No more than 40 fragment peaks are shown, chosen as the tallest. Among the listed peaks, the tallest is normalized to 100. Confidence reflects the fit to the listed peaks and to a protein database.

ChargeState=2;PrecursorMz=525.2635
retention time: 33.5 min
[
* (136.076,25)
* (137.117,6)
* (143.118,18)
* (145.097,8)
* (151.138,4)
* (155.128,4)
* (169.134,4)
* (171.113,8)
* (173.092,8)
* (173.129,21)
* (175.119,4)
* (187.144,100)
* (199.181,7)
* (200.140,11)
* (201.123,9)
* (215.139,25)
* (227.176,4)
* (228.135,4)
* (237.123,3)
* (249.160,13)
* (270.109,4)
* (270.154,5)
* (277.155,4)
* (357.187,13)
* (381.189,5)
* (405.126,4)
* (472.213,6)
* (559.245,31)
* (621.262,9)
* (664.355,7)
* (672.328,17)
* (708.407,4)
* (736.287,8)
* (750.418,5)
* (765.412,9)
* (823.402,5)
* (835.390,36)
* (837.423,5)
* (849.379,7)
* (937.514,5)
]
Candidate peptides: {"TLYISDSDK[Label:13C(6)15N(2)]": 0.99}
Molecular formula: C39[13C]6H72N8[15N]2O18; Mass error: -4.1 ppm; Explained intensity: 67%; From protein: Recombining binding protein suppressor of hairless (RBPJ, Q06330)
What each peak is:
ion	m/z
Imm-Y	136.076
y1-H2O	137.117
y1	155.128
IS-CO internal	173.129
a2	187.144
IS internal	201.123
b2	215.139
LY-CO internal	249.160
y2	270.154
LY internal	277.155
y3	357.187
SDSD internal	405.126
y4	472.213
y5	559.245
y6	672.328
y7	835.390

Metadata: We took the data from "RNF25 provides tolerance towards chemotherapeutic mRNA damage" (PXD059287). The sample under study is from Homo sapiens. The peptides result from digestion with trypsin. The instrument was Q Exactive Plus, and the fragmentation method was HCD.